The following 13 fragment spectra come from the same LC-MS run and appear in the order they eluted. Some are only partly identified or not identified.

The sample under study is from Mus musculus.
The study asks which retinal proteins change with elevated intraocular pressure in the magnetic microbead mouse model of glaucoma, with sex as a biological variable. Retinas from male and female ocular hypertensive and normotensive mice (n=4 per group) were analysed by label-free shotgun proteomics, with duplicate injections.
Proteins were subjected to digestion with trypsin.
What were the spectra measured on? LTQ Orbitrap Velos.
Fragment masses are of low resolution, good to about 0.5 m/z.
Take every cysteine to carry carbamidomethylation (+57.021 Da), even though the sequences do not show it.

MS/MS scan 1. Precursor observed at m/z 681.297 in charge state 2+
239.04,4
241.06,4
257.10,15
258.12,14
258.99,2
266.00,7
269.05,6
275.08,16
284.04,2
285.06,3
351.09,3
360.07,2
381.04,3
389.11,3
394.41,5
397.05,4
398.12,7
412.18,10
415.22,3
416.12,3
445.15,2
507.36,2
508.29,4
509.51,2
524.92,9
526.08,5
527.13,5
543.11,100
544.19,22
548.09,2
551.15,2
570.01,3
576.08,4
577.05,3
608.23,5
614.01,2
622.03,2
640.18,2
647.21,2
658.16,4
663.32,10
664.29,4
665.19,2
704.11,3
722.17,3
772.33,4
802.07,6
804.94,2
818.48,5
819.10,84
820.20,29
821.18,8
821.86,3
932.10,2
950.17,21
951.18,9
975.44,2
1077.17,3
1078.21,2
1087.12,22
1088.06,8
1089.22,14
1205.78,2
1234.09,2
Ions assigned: 275.08 is y2, 412.18 is y3, 543.11 is y4, 658.16 is y5, 1077.17 is y8, 285.06 is b2, 445.15 is b3, 576.08 is b4, 704.11 is b5, 819.10 is b6, 950.17 is b7, 1087.12 is b8, 524.92 is y4-H2O, 640.18 is y5-H2O, 802.07 is b6-NH3, 932.10 is b7-H2O, 548.09 is a4, 257.10 is a2 or y2-H2O, 544.19 is y4 13C, 820.20 is b6 13C, 951.18 is b7 13C, 1078.21 is y8 13C, 1088.06 is b8 13C
Best hit: RQCMQDMHQK, probability 99%
Mods: only the fixed ones; Calculated mass: 1360.5798 Da; Share of listed intensity explained: 69%; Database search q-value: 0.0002; Source protein: Phosducin (Pdc, Q9QW08)

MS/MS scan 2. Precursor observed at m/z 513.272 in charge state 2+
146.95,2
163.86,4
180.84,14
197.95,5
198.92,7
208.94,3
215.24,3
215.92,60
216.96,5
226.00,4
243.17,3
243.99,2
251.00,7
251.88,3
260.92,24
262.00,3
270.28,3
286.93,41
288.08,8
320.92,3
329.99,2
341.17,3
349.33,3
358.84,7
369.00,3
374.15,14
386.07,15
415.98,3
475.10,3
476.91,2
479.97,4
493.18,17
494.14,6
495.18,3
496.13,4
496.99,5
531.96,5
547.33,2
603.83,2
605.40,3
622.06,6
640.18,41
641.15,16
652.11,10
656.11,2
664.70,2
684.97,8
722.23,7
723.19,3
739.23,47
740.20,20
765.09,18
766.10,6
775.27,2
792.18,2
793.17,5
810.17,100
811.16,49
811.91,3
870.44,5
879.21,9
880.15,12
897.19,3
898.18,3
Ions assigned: 146.95 is y1, 260.92 is y2, 374.15 is y3, 475.10 is y4, 652.11 is b7, 765.09 is b8, 879.21 is b9, 722.23 is y7-H2O, 766.10 is b8 13C
Best hit: EGVHAGTINK, probability 90%
Mods: none; Calculated mass: 1024.5302 Da; Share of listed intensity explained: 13%; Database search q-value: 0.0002; Source protein: Isoform 2 of Profilin-2 (Pfn2, Q9JJV2-2)

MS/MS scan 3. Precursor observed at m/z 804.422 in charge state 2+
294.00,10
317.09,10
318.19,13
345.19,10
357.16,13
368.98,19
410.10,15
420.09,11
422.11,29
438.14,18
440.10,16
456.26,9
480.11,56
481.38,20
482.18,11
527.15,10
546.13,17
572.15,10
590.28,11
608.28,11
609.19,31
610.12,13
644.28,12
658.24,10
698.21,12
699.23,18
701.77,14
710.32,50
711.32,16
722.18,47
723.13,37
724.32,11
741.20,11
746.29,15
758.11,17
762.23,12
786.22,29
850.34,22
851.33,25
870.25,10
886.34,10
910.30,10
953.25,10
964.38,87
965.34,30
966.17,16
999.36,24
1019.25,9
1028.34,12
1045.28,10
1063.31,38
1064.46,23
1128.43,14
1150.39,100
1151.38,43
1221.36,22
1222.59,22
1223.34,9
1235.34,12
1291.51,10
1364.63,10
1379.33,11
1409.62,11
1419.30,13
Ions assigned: 317.09 is y3, 480.11 is y4, 609.19 is y5, 722.18 is y6, 850.34 is y7, 964.38 is y8, 1063.31 is y9, 1150.39 is y10, 1221.36 is y11, 710.32 is y13(2+), 644.28 is b7, 758.11 is b8, 886.34 is b9, 999.36 is b10, 1128.43 is b11, 1291.51 is b12, 368.98 is b4-H2O, 440.10 is b5-H2O, 527.15 is b6-H2O, 741.20 is b8-NH3, 610.12 is y5 13C, 965.34 is y8 13C, 1064.46 is y9 13C, 1151.38 is y10 13C
Best hit: TSPTASVNKIEYAAR, probability 99%
Mods: none; Calculated mass: 1606.8315 Da; Share of listed intensity explained: 56%; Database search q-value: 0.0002; Source protein: Soluble lamin-associated protein of 75 kDa (Fam169a, Q5XG69)

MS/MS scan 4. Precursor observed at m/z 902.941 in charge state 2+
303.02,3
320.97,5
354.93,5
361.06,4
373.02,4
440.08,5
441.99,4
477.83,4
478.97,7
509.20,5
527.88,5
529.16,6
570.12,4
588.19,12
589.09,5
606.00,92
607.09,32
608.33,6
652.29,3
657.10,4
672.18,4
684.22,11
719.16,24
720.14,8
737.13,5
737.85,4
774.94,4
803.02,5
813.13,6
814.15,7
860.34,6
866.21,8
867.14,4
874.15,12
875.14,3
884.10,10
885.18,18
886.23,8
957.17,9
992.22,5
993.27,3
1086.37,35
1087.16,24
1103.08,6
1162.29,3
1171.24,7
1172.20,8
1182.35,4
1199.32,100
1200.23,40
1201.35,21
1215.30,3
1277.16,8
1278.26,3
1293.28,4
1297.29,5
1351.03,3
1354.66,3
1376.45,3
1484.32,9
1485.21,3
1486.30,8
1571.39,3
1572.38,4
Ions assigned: 320.97 is y3, 606.00 is y6, 719.16 is y7, 992.22 is y10, 527.88 is b5, 684.22 is b6, 813.13 is b7, 957.17 is b9, 1086.37 is b10, 1199.32 is b11, 1484.32 is b14, 1571.39 is b15, 1182.35 is b11-NH3, 607.09 is y6 13C, 720.14 is y7 13C, 993.27 is y10 13C, 1200.23 is b11 13C, 1485.21 is b14 13C, 1572.38 is b15 13C
Best hit: LEAVDREGSELPGMSSK, probability 99%
Mods: none; Calculated mass: 1803.8673 Da; Share of listed intensity explained: 58%; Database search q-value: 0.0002; Source protein: Interphotoreceptor matrix proteoglycan 1 (Impg1, Q8R1W8)

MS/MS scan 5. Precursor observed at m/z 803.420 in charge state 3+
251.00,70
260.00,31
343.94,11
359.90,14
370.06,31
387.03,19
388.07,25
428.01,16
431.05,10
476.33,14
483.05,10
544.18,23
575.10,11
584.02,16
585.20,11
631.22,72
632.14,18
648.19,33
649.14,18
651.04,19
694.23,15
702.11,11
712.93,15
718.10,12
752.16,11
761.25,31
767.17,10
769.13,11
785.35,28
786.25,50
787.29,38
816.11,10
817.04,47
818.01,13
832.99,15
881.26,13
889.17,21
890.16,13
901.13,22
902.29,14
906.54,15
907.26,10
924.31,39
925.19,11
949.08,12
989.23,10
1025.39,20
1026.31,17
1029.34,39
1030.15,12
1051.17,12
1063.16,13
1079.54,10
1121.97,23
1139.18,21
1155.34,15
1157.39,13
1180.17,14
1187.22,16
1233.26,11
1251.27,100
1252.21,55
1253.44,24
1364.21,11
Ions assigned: 260.00 is y2, 648.19 is y6, 761.25 is y7, 924.31 is y8, 1025.39 is y9, 1079.54 is y19(2+), 251.00 is b2, 388.07 is b3, 544.18 is b5, 786.25 is b7, 1029.34 is b9, 1157.39 is b10, 881.26 is b15(2+), 907.26 is y8-NH3, 370.06 is b3-H2O, 649.14 is y6 13C, 925.19 is y8 13C, 1030.15 is b9 13C
Best hit: IHHGVIEDKQPETYLTATDLK, probability 99%
Mods: none; Calculated mass: 2407.2383 Da; Share of listed intensity explained: 34%; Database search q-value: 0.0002; Source protein: Interphotoreceptor matrix proteoglycan 1 (Impg1, Q8R1W8)

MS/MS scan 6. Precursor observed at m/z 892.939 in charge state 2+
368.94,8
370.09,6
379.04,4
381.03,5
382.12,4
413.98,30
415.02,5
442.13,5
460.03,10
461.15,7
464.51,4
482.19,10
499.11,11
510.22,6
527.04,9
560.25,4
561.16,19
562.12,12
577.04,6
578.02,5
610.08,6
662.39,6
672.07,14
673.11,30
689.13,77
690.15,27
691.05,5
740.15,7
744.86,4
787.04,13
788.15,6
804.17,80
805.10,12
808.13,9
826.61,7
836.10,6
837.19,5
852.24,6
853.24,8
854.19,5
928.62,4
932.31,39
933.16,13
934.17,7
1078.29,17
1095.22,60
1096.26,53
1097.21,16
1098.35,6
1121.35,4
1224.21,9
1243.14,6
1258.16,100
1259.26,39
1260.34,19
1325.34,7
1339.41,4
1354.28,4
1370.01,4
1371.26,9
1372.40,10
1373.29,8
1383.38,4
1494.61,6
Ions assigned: 460.03 is y4, 561.16 is y5, 689.13 is y6, 804.17 is y7, 932.31 is y8, 1095.22 is y9, 1258.16 is y10, 1371.26 is y11, 413.98 is b3, 527.04 is b4, 853.24 is b6, 1224.21 is b9, 1325.34 is b10, 442.13 is y4-H2O, 787.04 is y7-NH3, 510.22 is b4-NH3, 673.11 is b5-NH3, 499.11 is a4, 672.07 is b5-H2O or y6-NH3, 1078.29 is b8-H2O or y9-NH3, 415.02 is b3 13C, 788.15 is y7-NH3 13C, 805.10 is y7 13C, 854.19 is b6 13C, 933.16 is y8 13C, 1259.26 is y10 13C, 1372.40 is y11 13C
Best hit: LNWIYYKDQTGNNR, probability 99%
Mods: none; Calculated mass: 1783.8642 Da; Share of listed intensity explained: 68%; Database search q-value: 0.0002; Source protein: Retinoschisin (Rs1, Q9Z1L4)

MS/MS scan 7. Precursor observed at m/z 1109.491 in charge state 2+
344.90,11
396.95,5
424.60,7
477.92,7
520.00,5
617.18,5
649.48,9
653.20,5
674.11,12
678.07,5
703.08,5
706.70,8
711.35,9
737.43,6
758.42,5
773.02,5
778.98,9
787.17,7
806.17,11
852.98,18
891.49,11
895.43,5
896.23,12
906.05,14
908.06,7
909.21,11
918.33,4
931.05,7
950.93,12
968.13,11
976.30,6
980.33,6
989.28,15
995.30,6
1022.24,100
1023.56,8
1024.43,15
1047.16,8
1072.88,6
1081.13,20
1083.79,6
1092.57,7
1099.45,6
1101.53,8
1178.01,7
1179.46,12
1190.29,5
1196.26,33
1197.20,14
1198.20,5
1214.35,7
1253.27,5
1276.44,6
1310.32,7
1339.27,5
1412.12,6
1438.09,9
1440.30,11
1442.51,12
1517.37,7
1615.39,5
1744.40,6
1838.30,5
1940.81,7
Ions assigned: 909.21 is y7, 1022.24 is y8, 995.30 is y16(2+), 1081.13 is b9, 1196.26 is b10, 1440.30 is b12, 674.11 is y5-NH3, 617.18 is y10-H2O(2+), 520.00 is b5-H2O, 1197.20 is b10 13C
Best hit: IDDGHRLCNDLMSCVQER, probability 90%
Mods: only the fixed ones; Calculated mass: 2216.9725 Da; Share of listed intensity explained: 34%; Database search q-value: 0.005; Source protein: Protein kinase C and casein kinase substrate in neurons protein 1 (Pacsin1, Q61644)

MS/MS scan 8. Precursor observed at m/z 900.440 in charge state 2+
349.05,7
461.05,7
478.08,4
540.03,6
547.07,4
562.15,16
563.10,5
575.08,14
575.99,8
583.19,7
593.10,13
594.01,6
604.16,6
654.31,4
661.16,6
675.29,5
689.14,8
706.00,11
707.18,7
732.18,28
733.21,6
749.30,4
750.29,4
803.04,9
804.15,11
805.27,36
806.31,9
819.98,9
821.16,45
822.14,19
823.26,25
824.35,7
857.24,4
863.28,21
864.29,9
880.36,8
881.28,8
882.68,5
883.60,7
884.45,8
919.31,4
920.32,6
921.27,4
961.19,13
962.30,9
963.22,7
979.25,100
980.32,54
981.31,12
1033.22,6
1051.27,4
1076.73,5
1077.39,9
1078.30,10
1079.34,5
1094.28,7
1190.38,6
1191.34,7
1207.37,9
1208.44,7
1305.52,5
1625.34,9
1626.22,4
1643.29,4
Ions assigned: 749.30 is y6, 880.36 is y7, 979.25 is y8, 1094.28 is y9, 1207.37 is y10, 604.16 is y10(2+), 349.05 is b3, 593.10 is b5, 706.00 is b6, 821.16 is b7, 920.32 is b8, 1051.27 is b9, 1625.34 is b14, 562.15 is y4-NH3, 675.29 is y5-NH3, 732.18 is y6-NH3, 863.28 is y7-NH3, 961.19 is y8-H2O, 1077.39 is y9-NH3, 1190.38 is y10-NH3, 575.08 is b5-H2O, 689.14 is b6-NH3, 803.04 is b7-H2O, 1033.22 is b9-H2O, 804.15 is b7-NH3 or b14-H2O(2+), 563.10 is y4-NH3 13C, 594.01 is b5 13C, 733.21 is y6-NH3 13C, 822.14 is b7 13C, 864.29 is y7-NH3 13C, 921.27 is b8 13C, 962.30 is y8-H2O 13C, 980.32 is y8 13C, 1208.44 is y10 13C, 1626.22 is b14 13C
Best hit: YGQEDIDVMGLTFRR, probability 99%
Mods: none; Calculated mass: 1798.8672 Da; Share of listed intensity explained: 68%; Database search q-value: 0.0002; Source protein: S-arrestin (Sag, P20443)

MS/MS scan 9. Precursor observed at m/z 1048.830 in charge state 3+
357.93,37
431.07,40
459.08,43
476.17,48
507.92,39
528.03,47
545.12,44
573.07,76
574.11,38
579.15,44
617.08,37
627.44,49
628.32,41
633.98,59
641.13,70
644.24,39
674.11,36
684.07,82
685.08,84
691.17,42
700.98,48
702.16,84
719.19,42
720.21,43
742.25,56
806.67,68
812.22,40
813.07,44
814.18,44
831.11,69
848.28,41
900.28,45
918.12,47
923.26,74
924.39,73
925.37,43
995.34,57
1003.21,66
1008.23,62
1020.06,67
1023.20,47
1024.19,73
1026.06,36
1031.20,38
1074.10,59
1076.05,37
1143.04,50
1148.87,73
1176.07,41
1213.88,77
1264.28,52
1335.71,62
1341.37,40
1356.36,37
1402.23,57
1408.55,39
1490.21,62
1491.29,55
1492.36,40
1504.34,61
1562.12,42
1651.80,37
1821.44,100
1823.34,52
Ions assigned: 627.44 is y5, 1148.87 is y20(2+), 1213.88 is y21(2+), 1408.55 is y24(2+), 476.17 is b4, 719.19 is b6, 848.28 is b7
Best hit: TLNFNEEGDAEEAMVDNWRPAQPLKNR, probability 90%
Mods: none; Calculated mass: 3143.4731 Da; Share of listed intensity explained: 11%; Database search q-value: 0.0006; Source protein: Carbonic anhydrase 2 (Ca2, P00920)

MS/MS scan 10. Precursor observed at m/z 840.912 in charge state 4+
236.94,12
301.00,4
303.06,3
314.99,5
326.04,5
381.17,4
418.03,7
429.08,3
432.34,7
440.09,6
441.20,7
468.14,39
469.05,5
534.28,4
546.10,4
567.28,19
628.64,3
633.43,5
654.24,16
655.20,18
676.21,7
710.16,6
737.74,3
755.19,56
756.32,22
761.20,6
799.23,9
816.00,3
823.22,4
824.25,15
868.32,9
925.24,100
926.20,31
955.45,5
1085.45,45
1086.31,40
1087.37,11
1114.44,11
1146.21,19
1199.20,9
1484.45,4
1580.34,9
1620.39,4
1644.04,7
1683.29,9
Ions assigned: 381.17 is y3, 468.14 is y4, 567.28 is y5, 654.24 is y6, 755.19 is y7, 868.32 is y8, 925.24 is y9, 1085.45 is y10, 799.23 is b13(2+), 955.45 is y17-H2O(2+), 469.05 is y4 13C, 756.32 is y7 13C, 926.20 is y9 13C
Best hit: LFDLRADQELMTYSHDNIICGITSVSFSK, probability 90%
Mods: only the fixed ones; Calculated mass: 3359.6166 Da; Share of listed intensity explained: 58%; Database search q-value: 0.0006; Source protein: Guanine nucleotide-binding protein G(I)/G(S)/G(T) subunit beta-1 (Gnb1, P62874)

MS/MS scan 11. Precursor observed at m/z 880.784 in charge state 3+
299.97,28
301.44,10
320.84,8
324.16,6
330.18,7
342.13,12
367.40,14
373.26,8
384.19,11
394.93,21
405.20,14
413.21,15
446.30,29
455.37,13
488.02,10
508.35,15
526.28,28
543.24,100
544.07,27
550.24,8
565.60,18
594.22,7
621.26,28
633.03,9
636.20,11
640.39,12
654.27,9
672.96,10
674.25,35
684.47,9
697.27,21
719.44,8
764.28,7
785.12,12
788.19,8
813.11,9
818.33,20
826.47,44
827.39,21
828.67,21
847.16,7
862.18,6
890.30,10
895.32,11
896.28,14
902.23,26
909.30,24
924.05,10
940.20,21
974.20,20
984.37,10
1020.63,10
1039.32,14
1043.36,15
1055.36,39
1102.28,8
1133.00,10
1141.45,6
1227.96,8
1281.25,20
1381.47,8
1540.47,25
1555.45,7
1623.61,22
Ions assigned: 446.30 is y4, 543.24 is y5, 674.25 is y6, 788.19 is y7, 902.23 is y8, 299.97 is b3, 413.21 is b4, 526.28 is b5, 1055.36 is b10, 1623.61 is b15, 984.37 is b18(2+), 330.18 is y3-NH3, 621.26 is b6-H2O, 394.93 is y7(2+) or b4-H2O, 544.07 is y5 13C
Best hit: DLAILLGMLDPVEKDDNNMPVTAR, probability 99%
Mods: none; Calculated mass: 2639.3299 Da; Share of listed intensity explained: 40%; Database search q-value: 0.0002; Source protein: Peroxiredoxin-6 (Prdx6, O08709)

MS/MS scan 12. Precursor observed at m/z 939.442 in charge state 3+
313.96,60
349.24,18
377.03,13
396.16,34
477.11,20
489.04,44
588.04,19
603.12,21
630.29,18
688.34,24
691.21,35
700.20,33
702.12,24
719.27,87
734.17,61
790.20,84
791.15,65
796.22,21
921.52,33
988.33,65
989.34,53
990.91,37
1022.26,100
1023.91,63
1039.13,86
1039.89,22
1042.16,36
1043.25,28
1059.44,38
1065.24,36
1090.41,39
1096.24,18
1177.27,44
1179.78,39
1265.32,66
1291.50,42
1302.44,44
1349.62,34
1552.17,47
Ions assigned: 349.24 is y3, 477.11 is y4, 790.20 is y7, 1177.27 is y11, 1039.13 is b8, 1265.32 is b10, 588.04 is y5-H2O, 702.12 is y6-NH3, 719.27 is y6 or y13(2+)
Best hit: ILLDNYCFPENLM[Oxidation]GMQAAIEQAMK, probability 85%
Mods: oxidation on M13; Calculated mass: 2815.3053 Da; Share of listed intensity explained: 27%; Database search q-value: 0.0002; Source protein: Retinol-binding protein 3 (Rbp3, P49194)

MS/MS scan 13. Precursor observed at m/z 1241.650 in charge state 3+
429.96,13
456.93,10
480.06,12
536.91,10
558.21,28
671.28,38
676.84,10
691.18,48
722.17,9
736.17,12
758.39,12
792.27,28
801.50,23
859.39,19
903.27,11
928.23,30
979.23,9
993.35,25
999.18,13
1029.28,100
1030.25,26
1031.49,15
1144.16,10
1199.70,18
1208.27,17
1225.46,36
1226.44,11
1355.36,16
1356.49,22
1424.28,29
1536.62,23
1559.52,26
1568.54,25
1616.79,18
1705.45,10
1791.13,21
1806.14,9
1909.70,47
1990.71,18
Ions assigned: 558.21 is y5, 671.28 is y6, 758.39 is y7, 859.39 is y8, 1029.28 is y10, 1030.25 is y10 13C
Best hit: SIEGKIEGLTDEFEELEFLSTINVGLTSISNLPK, probability 60%